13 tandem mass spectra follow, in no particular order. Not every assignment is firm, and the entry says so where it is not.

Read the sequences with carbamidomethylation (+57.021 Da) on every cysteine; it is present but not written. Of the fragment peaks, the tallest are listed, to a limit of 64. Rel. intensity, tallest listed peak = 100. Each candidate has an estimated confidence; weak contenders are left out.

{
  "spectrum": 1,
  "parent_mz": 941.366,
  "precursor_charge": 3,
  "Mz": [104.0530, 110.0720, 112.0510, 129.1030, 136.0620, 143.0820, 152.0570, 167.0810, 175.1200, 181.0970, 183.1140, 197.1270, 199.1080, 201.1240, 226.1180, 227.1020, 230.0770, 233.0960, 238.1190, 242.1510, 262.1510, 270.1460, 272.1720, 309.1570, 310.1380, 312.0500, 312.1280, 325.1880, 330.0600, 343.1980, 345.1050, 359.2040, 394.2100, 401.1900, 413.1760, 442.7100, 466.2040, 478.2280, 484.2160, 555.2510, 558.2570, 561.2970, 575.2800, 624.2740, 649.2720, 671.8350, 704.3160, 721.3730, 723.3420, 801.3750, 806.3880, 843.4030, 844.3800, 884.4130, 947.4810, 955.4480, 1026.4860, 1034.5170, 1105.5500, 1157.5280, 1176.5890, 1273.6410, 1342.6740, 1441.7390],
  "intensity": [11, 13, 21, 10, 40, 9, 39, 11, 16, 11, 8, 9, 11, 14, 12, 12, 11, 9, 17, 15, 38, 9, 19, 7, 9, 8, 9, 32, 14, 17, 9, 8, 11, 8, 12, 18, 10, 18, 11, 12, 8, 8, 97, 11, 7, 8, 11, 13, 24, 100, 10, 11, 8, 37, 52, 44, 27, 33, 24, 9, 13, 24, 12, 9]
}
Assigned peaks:
- immonium M, 104.0530
- immonium H, 110.0720
- int AA, 143.0820
- y1, 175.1200
- int VT-H2O, 183.1140
- int PE-CO, 199.1080
- int VT, 201.1240
- int PE, 227.1020
- int DN, 230.0770
- int TM, 233.0960
- y2, 262.1510
- b3, 312.1280
- int DND, 345.1050
- y7²⁺, 401.1900
- b4, 413.1760
- y8-H3PO4²⁺, 442.7100
- b5-H2O, 466.2040
- y4, 478.2280
- b5, 484.2160
- b6, 555.2510
- y5-NH3, 558.2570
- y5, 575.2800
- b7-H3PO4, 624.2740
- b13-H3PO4²⁺, 649.2720
- y6, 704.3160
- b8-H3PO4, 723.3420
- y7, 801.3750
- y8-H3PO4, 884.4130
- y9-H3PO4, 955.4480
- y10-H3PO4, 1026.4860
- y11-H3PO4, 1157.5280
Interpretation: SSHTAAS[+79.9663]VTEDNDATMAAT[+79.9663]PEPSESR
Match probability: 65%
Other candidates: SSHTAASVT[+79.9663]EDNDATMAAT[+79.9663]PEPSESR (20%); SSHTAASVTEDNDAT[+79.9663]MAAT[+79.9663]PEPSESR (10%)
Protein's organism: Neurospora crassa

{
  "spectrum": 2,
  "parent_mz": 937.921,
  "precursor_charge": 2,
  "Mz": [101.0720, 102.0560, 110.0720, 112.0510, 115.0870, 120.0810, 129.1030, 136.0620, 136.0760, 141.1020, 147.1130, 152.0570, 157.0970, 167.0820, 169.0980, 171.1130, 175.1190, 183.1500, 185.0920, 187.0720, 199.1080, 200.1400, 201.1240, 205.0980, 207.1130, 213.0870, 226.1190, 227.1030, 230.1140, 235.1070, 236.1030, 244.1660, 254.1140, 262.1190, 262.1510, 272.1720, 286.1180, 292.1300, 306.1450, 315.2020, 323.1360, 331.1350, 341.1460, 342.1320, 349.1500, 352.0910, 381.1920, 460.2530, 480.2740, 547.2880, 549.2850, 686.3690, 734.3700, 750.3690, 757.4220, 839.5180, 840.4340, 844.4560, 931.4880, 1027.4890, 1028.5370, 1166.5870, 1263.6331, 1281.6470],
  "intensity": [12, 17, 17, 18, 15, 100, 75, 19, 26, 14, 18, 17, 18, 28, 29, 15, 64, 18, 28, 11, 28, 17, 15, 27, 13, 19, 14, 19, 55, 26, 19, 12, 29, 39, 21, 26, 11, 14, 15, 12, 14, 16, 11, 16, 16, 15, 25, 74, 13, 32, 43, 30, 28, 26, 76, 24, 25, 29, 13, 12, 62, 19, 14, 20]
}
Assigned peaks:
- immonium F, 120.0810
- y1, 175.1190
- b2, 205.0980
- b3, 262.1190
- y2, 262.1510
- int GFS, 292.1300
- int GGFS, 349.1500
- int PSS[+79.9663], 352.0910
- y4, 460.2530
- y5, 547.2880
- y11-H3PO4²⁺, 549.2850
- y7, 757.4220
- y8, 844.4560
- y9, 931.4880
- y10, 1028.5370
- y13-H3PO4, 1281.6470
Interpretation: FGGFSPSS[+79.9663]PSSPLSPTSR
Match probability: 75%
Other candidates: FGGFSPS[+79.9663]SPSSPLSPTSR (10%); FGGFS[+79.9663]PSSPSSPLSPTSR (10%)
Protein's organism: Neurospora crassa

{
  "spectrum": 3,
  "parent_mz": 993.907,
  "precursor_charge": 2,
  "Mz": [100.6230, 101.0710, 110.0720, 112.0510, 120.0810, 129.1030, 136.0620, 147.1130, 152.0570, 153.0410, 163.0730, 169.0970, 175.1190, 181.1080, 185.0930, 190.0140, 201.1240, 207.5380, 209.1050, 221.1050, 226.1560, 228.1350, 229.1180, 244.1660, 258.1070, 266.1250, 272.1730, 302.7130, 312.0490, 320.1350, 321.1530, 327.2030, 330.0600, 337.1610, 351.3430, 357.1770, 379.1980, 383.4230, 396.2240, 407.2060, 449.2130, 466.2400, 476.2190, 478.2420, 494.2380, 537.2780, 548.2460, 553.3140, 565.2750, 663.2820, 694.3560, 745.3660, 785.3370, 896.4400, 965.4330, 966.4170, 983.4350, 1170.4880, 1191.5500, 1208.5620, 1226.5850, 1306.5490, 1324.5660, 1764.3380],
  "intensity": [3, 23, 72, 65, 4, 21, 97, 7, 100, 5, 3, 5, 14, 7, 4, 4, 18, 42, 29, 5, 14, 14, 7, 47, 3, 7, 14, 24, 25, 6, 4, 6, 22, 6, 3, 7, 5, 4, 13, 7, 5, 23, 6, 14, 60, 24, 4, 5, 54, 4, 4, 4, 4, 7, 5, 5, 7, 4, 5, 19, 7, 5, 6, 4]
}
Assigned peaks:
- immonium Q, 101.0710
- immonium H, 110.0720
- immonium F, 120.0810
- y1-H2O, 129.1030
- y1, 147.1130
- a2, 201.1240
- y2-H2O, 226.1560
- b2, 229.1180
- y2, 244.1660
- y3-H3PO4, 327.2030
- int QHA, 337.1610
- b3, 357.1770
- a4, 466.2400
- b4-H2O, 476.2190
- b4, 494.2380
- a5, 537.2780
- b5-NH3, 548.2460
- b5, 565.2750
- y11-H3PO4, 1170.4880
- b12, 1191.5500
- y13-H3PO4, 1324.5660
Interpretation: DIQHAPGSNPSSGFS[+79.9663]T[+79.9663]PK
Match probability: 50%
Other candidates: DIQHAPGS[+79.9663]NPSSGFST[+79.9663]PK (15%); DIQHAPGSNPS[+79.9663]SGFST[+79.9663]PK (15%); DIQHAPGSNPSS[+79.9663]GFST[+79.9663]PK (10%)
Protein's organism: Neurospora crassa

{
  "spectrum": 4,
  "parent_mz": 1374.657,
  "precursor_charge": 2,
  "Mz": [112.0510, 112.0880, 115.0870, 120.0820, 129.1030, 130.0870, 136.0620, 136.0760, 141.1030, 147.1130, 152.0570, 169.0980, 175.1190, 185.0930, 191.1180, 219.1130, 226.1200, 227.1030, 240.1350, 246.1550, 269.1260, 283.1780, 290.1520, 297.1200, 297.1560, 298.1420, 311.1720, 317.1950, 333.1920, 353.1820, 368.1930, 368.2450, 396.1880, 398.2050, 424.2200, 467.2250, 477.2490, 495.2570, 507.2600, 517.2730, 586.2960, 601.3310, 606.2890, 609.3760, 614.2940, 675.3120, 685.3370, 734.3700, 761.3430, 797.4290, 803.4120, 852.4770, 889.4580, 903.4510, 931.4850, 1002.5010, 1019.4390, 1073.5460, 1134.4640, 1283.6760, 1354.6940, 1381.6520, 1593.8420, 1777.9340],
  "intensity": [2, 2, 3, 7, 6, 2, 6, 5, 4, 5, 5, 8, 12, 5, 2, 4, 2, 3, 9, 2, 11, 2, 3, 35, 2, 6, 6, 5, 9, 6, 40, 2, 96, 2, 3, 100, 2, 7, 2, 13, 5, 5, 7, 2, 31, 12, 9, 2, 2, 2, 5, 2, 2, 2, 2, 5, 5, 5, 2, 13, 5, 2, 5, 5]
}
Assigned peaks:
- immonium F, 120.0820
- y1-H2O, 129.1030
- y1-NH3, 130.0870
- int PA-CO, 141.1030
- y1, 147.1130
- int PA, 169.0980
- int PS, 185.0930
- int AF-CO, 191.1180
- int AF, 219.1130
- int PAA, 240.1350
- a4, 269.1260
- int AFA, 290.1520
- b4, 297.1200
- int PAAA, 311.1720
- y2, 333.1920
- int PSPA, 353.1820
- a5, 368.1930
- b5, 396.1880
- int PSPAA, 424.2200
- b6, 467.2250
- int PSPAAA, 495.2570
- a7, 586.2960
- y5, 606.2890
- int PIAAQK, 609.3760
- b7, 614.2940
- y6-H3PO4, 675.3120
- b8, 685.3370
- y16-H3PO4²⁺, 797.4290
- y7-H3PO4, 803.4120
- y18-H3PO4²⁺, 889.4580
- y9-H3PO4, 1002.5010
- y10-H3PO4, 1073.5460
- y12-H3PO4, 1283.6760
- y12, 1381.6520
- y16-H3PO4, 1593.8420
- y18-H3PO4, 1777.9340
Interpretation: [-17.0265]-QGGAVAFASTPSPAAAPIAAQKS[+79.9663]GSEWK
Match probability: 95%
Other candidates: [-17.0265]-QGGAVAFASTPSPAAAPIAAQKSGS[+79.9663]EWK (5%)
Elemental formula: C119H183N32O41P
Explained intensity: 83%
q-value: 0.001
Protein's organism: Neurospora crassa
Order taken from the database: Q1-A4, S9-A16, P17-S23, G24-E26

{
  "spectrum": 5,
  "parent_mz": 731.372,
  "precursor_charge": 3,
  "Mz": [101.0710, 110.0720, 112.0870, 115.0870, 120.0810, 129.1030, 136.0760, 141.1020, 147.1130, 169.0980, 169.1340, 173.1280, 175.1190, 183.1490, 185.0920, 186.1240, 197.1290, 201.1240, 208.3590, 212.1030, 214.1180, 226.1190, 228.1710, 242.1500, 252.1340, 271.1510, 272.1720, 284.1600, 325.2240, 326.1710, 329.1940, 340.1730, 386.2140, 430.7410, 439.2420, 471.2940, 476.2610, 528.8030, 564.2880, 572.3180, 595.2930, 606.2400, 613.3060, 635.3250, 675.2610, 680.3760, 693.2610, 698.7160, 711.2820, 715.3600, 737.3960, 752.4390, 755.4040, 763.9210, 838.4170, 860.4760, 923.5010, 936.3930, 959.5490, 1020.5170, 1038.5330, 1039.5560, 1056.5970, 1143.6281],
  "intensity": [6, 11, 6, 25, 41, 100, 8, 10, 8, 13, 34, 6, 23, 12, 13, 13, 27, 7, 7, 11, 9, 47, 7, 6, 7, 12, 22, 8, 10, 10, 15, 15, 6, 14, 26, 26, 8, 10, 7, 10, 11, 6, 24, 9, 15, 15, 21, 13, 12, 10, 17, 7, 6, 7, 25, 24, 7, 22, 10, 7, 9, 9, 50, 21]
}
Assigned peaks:
- immonium Q, 101.0710
- immonium R-NH3, 112.0870
- immonium F, 120.0810
- int PA-CO, 141.1020
- int PA, 169.0980
- int PV-CO, 169.1340
- int IS-CO, 173.1280
- y1, 175.1190
- int SP, 185.0920
- int PV, 197.1290
- int IS, 201.1240
- int PQ, 226.1190
- int VK, 228.1710
- int QI, 242.1500
- b2, 271.1510
- int SPV, 284.1600
- int PVK, 325.2240
- b3-H3PO4, 340.1730
- y7²⁺, 430.7410
- b4-H3PO4, 439.2420
- y9²⁺, 528.8030
- y4, 564.2880
- y10²⁺, 572.3180
- b5-H2O, 606.2400
- b6-H3PO4, 613.3060
- y5, 635.3250
- parent-H3PO4³⁺, 698.7160
- b6, 711.2820
- y6-NH3, 715.3600
- b8-H3PO4, 838.4170
- y7, 860.4760
- b8, 936.3930
- y8, 959.5490
- b10-H3PO4, 1038.5330
- y9, 1056.5970
- y10, 1143.6281
Interpretation: RNS[+79.9663]VSSPQISPVKPAFQNR
Match probability: 95%
Other candidates: n/a
Elemental formula: C91H151N30O31P
Explained intensity: 59%
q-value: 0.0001
Protein's organism: Neurospora crassa
Order taken from the database: R1-N2, S3-S6, P7-Q8, K13-P14, F16-N18

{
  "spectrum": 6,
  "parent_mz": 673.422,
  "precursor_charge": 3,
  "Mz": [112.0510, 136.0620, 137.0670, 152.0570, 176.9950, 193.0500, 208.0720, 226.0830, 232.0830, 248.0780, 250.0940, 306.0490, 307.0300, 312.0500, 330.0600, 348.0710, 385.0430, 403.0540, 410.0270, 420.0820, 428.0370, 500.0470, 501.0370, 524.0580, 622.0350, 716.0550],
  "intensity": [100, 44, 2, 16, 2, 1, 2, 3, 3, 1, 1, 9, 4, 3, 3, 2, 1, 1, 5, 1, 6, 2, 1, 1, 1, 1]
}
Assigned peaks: none
Interpretation: no reliable match

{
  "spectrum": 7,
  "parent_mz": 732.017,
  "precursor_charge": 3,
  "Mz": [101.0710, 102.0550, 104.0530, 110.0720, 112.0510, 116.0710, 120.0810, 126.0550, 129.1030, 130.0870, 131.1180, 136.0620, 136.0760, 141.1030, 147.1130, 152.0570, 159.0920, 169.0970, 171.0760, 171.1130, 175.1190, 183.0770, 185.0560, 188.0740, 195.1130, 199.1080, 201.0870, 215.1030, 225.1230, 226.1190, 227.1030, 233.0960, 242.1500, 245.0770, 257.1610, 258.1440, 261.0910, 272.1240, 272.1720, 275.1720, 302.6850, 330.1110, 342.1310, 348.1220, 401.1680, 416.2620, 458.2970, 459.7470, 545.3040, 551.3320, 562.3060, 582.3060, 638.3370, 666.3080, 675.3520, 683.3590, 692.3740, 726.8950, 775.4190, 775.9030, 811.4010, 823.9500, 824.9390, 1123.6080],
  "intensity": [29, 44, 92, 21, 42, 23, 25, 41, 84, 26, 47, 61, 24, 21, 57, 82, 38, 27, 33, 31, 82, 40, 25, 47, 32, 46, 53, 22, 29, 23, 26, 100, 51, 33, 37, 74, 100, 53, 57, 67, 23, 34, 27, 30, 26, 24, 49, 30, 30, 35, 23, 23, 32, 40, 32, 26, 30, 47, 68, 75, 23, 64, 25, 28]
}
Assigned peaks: none
Interpretation: unidentified

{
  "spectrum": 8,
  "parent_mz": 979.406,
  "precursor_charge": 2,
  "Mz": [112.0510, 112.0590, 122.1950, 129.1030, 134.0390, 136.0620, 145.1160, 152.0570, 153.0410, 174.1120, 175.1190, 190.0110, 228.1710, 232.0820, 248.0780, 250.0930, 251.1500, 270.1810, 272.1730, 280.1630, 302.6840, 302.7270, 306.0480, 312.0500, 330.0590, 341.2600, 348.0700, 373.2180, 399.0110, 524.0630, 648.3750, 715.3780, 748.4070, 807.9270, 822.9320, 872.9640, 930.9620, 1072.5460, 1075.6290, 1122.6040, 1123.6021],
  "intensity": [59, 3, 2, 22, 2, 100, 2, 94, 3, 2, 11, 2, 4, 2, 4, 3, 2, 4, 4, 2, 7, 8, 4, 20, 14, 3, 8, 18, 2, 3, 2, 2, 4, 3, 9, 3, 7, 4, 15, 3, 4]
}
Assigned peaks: none
Interpretation: no confident match

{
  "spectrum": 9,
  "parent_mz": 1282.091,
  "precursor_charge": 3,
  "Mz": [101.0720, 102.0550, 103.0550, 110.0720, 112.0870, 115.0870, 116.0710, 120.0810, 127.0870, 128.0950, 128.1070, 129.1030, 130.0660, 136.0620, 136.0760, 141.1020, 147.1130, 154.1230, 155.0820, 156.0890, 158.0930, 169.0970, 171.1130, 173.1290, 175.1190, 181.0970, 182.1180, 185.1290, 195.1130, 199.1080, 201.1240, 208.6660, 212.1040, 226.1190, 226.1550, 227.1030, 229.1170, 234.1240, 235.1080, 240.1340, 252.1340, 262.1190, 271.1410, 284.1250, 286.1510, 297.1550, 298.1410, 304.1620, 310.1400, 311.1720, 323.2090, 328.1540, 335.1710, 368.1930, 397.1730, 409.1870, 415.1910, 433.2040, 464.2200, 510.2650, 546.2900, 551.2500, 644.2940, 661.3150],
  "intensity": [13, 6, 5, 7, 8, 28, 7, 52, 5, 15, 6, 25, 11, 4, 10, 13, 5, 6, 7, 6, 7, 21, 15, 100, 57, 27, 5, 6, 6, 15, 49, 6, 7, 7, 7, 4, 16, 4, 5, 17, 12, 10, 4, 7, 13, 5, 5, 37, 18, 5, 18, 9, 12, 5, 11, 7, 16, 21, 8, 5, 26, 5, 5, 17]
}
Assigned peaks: none
Interpretation: no reliable match

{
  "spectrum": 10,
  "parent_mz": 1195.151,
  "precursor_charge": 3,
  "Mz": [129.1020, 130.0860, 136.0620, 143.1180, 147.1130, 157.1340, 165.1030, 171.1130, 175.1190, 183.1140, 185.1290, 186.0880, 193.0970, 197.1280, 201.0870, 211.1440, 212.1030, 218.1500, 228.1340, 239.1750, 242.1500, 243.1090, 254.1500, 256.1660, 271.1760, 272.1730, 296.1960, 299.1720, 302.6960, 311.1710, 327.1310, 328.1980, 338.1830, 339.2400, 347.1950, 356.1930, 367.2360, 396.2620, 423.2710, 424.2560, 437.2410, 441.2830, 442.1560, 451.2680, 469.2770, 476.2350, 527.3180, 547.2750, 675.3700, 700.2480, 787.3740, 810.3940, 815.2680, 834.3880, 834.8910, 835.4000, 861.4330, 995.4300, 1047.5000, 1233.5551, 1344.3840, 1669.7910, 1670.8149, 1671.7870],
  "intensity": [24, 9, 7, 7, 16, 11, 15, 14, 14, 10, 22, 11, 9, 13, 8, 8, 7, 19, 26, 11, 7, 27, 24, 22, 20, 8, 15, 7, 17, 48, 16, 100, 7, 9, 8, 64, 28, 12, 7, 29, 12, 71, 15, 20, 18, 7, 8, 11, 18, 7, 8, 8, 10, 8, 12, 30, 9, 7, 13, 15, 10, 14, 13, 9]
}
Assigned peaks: none
Interpretation: no peptide assigned

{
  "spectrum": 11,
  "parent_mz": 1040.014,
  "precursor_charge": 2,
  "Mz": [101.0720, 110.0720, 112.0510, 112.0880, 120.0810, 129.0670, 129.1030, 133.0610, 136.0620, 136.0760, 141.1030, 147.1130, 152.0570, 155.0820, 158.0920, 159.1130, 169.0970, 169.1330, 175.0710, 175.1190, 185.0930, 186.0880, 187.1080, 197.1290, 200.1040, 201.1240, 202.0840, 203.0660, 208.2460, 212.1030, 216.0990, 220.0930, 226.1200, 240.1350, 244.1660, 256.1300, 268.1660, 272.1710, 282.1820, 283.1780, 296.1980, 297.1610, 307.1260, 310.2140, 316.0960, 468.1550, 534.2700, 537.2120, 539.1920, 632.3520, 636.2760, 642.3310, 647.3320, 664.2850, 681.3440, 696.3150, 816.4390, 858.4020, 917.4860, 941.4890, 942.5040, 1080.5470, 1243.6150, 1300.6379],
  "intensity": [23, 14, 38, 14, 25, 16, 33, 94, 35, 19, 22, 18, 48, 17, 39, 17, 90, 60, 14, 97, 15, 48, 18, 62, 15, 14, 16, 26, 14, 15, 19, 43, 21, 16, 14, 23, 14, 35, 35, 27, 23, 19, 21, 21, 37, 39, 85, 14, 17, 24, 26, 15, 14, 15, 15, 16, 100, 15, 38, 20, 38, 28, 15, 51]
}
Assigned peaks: none
Interpretation: unassigned

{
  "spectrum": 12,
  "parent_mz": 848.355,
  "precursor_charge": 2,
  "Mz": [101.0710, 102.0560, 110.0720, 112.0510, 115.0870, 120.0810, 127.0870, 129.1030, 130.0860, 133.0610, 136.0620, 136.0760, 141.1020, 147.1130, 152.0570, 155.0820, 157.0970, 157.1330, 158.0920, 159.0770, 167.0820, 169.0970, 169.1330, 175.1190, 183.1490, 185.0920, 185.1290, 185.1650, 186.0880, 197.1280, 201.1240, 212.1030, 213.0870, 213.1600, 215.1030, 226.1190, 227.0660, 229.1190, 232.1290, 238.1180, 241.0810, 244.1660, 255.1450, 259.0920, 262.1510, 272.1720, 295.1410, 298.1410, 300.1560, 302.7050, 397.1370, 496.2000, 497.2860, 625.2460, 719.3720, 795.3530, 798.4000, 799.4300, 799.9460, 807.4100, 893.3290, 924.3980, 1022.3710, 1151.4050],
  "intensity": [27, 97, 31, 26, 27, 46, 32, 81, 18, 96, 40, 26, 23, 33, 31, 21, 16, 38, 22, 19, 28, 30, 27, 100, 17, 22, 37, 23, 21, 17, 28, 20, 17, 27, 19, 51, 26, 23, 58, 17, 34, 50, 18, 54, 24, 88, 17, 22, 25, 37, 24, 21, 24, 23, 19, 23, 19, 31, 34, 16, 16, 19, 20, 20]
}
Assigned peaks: none
Interpretation: no confident match

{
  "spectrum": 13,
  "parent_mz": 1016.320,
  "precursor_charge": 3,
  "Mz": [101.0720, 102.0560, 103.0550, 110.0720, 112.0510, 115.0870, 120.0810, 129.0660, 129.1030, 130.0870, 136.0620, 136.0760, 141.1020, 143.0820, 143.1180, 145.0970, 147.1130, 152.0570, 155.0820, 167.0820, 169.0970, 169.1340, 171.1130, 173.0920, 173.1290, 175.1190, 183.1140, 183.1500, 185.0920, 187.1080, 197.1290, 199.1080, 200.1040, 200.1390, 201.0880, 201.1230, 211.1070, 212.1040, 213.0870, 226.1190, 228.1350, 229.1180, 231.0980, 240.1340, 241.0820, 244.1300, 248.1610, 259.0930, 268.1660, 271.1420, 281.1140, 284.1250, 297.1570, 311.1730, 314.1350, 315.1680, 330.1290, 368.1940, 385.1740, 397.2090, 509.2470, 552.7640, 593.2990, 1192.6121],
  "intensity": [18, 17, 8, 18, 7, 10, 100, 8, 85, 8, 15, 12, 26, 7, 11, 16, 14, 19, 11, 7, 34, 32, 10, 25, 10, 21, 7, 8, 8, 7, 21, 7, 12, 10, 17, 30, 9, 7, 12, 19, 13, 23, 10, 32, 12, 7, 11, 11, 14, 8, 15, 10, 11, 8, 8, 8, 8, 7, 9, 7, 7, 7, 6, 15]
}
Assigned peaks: none
Interpretation: none found

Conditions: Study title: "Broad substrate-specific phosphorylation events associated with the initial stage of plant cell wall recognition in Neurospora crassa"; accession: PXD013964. Organism(s): Neurospora crassa. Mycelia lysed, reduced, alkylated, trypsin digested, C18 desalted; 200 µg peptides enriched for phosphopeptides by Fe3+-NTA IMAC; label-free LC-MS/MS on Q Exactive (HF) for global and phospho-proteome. Cleavage enzyme: trypsin.